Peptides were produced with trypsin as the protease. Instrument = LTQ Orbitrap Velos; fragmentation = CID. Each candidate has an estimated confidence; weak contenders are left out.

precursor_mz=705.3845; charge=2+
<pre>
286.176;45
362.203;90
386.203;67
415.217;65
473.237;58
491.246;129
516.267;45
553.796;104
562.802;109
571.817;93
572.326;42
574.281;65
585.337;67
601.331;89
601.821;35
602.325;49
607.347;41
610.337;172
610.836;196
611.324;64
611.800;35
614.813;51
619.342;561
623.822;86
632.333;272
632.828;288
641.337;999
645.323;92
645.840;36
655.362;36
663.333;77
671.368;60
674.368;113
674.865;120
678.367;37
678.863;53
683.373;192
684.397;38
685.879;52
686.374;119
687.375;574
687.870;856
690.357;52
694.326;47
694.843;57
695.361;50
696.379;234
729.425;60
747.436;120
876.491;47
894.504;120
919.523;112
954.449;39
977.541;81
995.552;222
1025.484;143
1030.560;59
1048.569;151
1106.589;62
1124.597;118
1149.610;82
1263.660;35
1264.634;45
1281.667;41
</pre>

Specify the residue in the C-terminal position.
Lysine, symbol K.

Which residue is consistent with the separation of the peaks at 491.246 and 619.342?
gap=128.096; residue=lysine (K); residue mass=128.095

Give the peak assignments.
m/z 362.20: y3 +TNK
m/z 491.25: y4 +E
m/z 619.34: y5 +K
m/z 747.44: y6 +K
m/z 894.50: y7 +F
m/z 995.55: y8 +T
m/z 1124.60: y9 +E
m/z 562.80: y9(2+)
m/z 286.18: b3 +TAI
m/z 415.22: b4 +E
m/z 516.27: b5 +T
m/z 663.33: b6 +F
m/z 919.52: b8 +KK
m/z 1048.57: b9 +E
m/z 1149.61: b10 +T
m/z 1263.66: b11 +N
m/z 632.33: b11(2+)
m/z 473.24: y4-H2O
m/z 601.33: y5-H2O
m/z 729.43: y6-H2O
m/z 876.49: y7-H2O
m/z 977.54: y8-H2O
m/z 1106.59: y9-H2O
m/z 553.80: y9-H2O(2+)
m/z 610.34: y10-H2O(2+)
m/z 610.84: y10-NH3(2+)
m/z 645.32: b6-H2O
m/z 1030.56: b9-H2O
m/z 623.82: b11-NH3(2+)
m/z 696.38: prec-H2O(2+)
m/z 632.83: b11(2+) iso1

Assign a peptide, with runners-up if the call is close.
TAIETFKKETNK 99%

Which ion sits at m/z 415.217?
You are looking at b4 at m/z 415.217, which corresponds to the first 4 residues (TAIE), charge 1+.

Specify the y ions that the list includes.
y3, y4, y5, y6, y7, y8 and y9.